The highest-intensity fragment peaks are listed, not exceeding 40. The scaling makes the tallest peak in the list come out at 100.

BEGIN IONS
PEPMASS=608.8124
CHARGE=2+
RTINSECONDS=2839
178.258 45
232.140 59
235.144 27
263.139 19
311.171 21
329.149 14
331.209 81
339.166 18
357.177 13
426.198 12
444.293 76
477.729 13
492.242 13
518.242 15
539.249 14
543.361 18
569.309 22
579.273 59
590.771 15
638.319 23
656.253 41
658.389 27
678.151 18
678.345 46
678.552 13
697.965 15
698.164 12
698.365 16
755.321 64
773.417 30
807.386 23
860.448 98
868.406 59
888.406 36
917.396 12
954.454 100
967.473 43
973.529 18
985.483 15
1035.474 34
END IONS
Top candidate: ENISDDVIVGR 0.99
Mods: none
Formula: C50H85N15O20
Source protein: Lysine-specific histone demethylase 1A (KDM1A, O60341)
Protein positions: 716-726
Order not shown by the fragments: E1-N2, G10-R11
Labelled peaks:
  232.140 y2
  331.209 y3
  444.293 y4
  543.361 y5
  658.389 y6
  773.417 y7
  860.448 y8
  973.529 y9
  357.177 b3
  985.483 b9
  339.166 b3-H2O
  426.198 b4-H2O
  656.253 b6-H2O
  755.321 b7-H2O
  868.406 b8-H2O
  967.473 b9-H2O
Probable second peptide in the scan: YVFEVSTSER (2+, m/z 608.80): b2 263.139, y4 492.242, b4 539.249, y5 579.273, b5 638.319, y6 678.345, y7 807.386, y8 954.454

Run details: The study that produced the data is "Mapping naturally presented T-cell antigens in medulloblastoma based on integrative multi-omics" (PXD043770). The sample was prepared from Homo sapiens. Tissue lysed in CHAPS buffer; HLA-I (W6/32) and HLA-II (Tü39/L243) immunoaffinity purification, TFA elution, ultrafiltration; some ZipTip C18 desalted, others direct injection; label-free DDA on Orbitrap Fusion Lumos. Sample conditions: material: brain tumor tissue; clinical group: medulloblastoma; extract: HLA class I immunoprecipitation (W6/32). The workflow contained no protease digestion step. Measured on Orbitrap Fusion Lumos (CID).